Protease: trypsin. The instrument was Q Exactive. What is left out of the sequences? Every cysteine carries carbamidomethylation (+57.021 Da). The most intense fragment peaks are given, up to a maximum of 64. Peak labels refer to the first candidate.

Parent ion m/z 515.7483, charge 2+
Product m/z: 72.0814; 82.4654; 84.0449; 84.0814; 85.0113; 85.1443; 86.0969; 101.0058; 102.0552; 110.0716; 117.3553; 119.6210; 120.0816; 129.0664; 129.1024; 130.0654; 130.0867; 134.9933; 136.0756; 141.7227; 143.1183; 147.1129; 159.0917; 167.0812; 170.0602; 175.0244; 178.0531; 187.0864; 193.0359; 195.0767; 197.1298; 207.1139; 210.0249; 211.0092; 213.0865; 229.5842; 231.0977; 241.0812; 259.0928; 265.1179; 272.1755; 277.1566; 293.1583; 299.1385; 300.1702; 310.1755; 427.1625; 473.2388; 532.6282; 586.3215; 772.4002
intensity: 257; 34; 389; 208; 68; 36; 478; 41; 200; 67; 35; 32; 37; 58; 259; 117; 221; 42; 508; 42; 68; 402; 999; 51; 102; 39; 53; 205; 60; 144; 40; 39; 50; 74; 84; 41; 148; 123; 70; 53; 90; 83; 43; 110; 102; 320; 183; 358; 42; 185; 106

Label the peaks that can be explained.
159.0917 imm. W, 136.0756 imm. Y, 86.0969 imm. L/I, 147.1129 y1, 84.0449 imm. E-H2O, 473.2388 y3, 310.1755 y2, 129.1024 y1-H2O, 130.0867 y1-NH3, 84.0814 imm. K-NH3, 102.0552 a1, 586.3215 y4, 427.1625 b3-H2O, 231.0977 a2, 241.0812 b2-H2O, 772.4002 y5, 300.1702 internal WL, 272.1755 internal WL-CO, 277.1566 internal LY, 259.0928 b2

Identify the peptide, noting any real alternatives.
EEWLYYK [0.99]

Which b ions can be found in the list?
b2.

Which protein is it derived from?
Small ribosomal subunit protein mS41 (LtaPh_3306500, A0A640KQY2, Leishmania tarentolae), residues 124 to 130 (other genes whose proteins hold it: 2).

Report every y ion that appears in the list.
y1, y2, y3, y4 and y5.

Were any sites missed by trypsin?
No site was missed.